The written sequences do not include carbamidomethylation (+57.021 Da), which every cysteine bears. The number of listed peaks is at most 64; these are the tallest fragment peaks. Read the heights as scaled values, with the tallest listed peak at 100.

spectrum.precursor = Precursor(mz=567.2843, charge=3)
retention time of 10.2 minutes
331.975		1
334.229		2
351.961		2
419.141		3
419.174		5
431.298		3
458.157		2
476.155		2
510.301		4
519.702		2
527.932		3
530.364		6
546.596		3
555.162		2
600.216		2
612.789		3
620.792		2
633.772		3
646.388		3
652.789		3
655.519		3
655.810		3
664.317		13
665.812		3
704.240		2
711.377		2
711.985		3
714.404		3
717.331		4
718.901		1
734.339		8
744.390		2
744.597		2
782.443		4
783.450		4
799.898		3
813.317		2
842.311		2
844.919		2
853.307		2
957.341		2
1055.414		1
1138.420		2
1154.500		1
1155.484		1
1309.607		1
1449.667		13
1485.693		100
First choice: TIGTSDDNNHDVVKGK (fairly confident)
Modifications: none | Formula: C69H114N22O28 | Calculated monoisotopic mass: 1698.8173 Da | Precursor error: +8.1 ppm | Explained intensity: 60% | Species: Flavobacterium johnsoniae | Measured neutral mass: 1698.831 Da | Residues whose order the peaks leave open: G3-T4, D6-N9, H10-D11, V13-K16
Ions assigned: int(TSDD) (419.141) | y4 (431.298) | b10-NH3++ (519.702) | y5 (530.364) | y11++ (620.792) | y12-NH3++ (655.810) | y12++ (664.317) | y14-H2O++ (734.339) | y7 (782.443) | y15++ (799.898) | y12-H2O (1309.607) | y14 (1485.693)

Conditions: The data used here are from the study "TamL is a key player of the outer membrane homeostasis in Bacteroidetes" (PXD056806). The sample was sourced from Flavobacterium johnsoniae. Sample conditions: medium: CYE medium. The digesting enzyme was trypsin. Acquired on timsTOF Pro.